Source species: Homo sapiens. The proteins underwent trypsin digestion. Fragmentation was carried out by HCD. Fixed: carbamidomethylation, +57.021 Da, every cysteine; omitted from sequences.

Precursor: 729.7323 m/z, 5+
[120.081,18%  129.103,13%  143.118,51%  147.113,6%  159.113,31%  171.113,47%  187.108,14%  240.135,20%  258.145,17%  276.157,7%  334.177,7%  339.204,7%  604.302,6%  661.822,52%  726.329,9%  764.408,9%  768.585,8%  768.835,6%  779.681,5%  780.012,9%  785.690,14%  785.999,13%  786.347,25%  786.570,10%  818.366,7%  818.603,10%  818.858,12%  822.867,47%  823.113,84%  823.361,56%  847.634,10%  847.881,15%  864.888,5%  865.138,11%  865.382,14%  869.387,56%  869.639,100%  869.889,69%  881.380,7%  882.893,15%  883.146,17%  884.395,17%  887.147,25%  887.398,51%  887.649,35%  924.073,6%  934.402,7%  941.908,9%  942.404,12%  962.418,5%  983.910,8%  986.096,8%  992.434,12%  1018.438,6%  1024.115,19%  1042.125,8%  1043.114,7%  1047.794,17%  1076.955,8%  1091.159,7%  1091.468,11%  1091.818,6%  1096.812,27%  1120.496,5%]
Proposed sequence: VASVFANADKGDDEKNTDNSEDSRAEDNFNLEK - 0.99
Formula: C149H230N44O63 | Precursor error: +2.9 ppm | Taxon: Homo sapiens | Order not shown by the fragments: V1-A2, G11-D13, E14-N16, N19-D22, S23-L31
Annotated peaks: 120.081 imm(F), 129.103 y1-H2O, 143.118 a2, 147.113 y1, 171.113 b2, 240.135 b3-H2O, 258.145 b3, 276.157 y2, 334.177 int. SVF, 339.204 b4-H2O, 661.822 y11^2, 726.329 prec-NH3^5, 785.690 y20^3, 818.366 y14-H2O^2, 818.858 y14-NH3^2, 881.380 y23^3, 884.395 y15^2, 924.073 y24^3, 941.908 y16^2, 942.404 y16^2 13C, 962.418 y25^3, 986.096 y26^3, 992.434 y17^2, 1024.115 y27^3, 1047.794 y28^3, 1096.812 y29^3